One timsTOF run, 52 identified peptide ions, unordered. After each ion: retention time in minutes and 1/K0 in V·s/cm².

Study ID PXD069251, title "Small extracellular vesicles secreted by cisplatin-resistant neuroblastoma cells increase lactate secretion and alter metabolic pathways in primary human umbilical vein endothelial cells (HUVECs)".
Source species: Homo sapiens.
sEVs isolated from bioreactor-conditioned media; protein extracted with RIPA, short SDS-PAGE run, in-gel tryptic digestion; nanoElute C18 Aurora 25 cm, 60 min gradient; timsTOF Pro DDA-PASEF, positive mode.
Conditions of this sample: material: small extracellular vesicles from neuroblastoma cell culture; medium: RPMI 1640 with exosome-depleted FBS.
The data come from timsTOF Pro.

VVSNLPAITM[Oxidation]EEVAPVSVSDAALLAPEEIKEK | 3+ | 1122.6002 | 48.2 min | 1.301
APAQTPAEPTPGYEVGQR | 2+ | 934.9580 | 20.9 min | 1.107
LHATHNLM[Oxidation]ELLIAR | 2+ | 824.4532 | 28.2 min | 1.144
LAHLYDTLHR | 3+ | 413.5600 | 17.3 min | 0.740
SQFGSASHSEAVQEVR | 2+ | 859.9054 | 14.4 min | 1.087
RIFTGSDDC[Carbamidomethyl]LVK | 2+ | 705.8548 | 21.3 min | 0.998
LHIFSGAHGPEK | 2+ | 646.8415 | 14.0 min | 0.980
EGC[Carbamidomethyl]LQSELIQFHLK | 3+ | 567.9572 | 38.0 min | 0.849
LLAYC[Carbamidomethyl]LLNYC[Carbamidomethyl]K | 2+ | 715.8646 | 40.5 min | 0.997
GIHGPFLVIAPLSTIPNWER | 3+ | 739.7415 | 52.2 min | 0.893
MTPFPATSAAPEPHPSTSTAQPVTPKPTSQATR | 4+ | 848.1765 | 24.7 min | 1.091
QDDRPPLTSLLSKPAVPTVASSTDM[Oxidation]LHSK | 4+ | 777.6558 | 35.0 min | 1.083
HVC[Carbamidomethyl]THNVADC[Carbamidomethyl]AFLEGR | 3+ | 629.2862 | 20.0 min | 0.855
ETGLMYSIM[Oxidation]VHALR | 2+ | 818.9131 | 35.3 min | 1.107
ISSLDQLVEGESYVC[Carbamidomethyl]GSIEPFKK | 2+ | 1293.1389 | 46.0 min | 1.312
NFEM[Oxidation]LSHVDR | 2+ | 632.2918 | 17.4 min | 0.959
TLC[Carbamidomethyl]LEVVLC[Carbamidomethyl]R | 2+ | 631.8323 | 40.4 min | 0.928
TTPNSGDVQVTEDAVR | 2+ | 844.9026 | 20.7 min | 1.044
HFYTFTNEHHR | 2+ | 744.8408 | 10.5 min | 1.008
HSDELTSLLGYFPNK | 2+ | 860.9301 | 43.4 min | 1.094
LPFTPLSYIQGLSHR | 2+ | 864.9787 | 48.5 min | 1.173
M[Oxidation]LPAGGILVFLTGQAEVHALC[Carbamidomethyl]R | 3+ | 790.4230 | 56.3 min | 1.035
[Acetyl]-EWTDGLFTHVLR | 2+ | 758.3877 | 46.9 min | 1.040
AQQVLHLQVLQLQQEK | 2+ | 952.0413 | 34.3 min | 1.156
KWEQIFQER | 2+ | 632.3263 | 25.1 min | 0.931
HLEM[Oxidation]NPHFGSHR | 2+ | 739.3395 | 9.1 min | 1.005
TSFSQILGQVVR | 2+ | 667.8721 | 45.1 min | 0.946
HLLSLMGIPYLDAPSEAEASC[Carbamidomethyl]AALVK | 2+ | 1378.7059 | 51.8 min | 1.380
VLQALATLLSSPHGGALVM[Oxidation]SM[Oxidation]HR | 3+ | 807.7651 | 40.9 min | 1.100
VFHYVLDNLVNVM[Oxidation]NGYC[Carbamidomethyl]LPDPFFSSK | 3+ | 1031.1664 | 55.0 min | 1.048
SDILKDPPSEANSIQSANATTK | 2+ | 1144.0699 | 23.4 min | 1.223
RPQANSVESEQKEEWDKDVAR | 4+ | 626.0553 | 14.8 min | 0.874
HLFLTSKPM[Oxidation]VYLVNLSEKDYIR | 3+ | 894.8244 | 38.1 min | 1.132
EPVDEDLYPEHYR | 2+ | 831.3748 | 20.0 min | 1.064
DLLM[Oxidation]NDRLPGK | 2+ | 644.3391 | 22.7 min | 0.943
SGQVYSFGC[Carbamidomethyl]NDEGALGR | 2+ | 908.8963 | 28.1 min | 1.091
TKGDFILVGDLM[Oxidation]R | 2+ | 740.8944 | 33.4 min | 1.018
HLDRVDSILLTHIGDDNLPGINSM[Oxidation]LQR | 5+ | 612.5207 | 41.3 min | 0.920
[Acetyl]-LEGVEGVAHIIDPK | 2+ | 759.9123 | 41.0 min | 1.080
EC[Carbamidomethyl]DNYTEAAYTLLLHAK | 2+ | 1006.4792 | 42.8 min | 1.189
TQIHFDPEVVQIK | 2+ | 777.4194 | 33.1 min | 1.026
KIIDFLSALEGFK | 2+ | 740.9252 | 53.7 min | 1.047
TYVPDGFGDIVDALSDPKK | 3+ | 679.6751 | 47.7 min | 0.941
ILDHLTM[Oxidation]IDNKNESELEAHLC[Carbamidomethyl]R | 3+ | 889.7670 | 30.2 min | 1.112
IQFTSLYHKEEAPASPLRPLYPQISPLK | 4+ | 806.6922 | 39.2 min | 1.066
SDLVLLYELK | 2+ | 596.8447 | 44.8 min | 0.927
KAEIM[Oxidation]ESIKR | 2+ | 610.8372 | 9.4 min | 0.924
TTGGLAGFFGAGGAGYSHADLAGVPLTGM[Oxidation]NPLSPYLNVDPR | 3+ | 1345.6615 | 55.3 min | 1.155
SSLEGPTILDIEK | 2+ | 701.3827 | 37.2 min | 0.987
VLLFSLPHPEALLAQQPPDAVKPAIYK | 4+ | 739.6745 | 48.5 min | 1.047
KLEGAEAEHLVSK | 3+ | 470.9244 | 13.3 min | 0.793
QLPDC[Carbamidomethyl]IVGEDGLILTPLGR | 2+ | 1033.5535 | 51.2 min | 1.187